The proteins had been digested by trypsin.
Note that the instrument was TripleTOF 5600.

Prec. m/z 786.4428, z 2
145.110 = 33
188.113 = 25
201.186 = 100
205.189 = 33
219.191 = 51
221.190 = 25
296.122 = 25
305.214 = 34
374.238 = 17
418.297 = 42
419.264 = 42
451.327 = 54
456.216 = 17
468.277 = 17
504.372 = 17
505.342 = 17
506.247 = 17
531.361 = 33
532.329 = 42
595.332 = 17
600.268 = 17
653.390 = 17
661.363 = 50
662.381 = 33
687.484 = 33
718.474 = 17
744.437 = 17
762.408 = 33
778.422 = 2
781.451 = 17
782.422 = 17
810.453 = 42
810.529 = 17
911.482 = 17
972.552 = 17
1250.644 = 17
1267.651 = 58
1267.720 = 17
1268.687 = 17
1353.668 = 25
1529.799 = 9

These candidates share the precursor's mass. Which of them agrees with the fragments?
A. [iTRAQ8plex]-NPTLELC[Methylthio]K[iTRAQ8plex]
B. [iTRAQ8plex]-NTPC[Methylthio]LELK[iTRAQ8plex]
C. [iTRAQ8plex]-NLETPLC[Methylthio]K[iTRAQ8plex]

C

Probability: 0.98
Peak identities:
mz,ion
419.264,b1
451.327,y1
532.329,b2
810.453,y4
911.482,y5
972.552,b6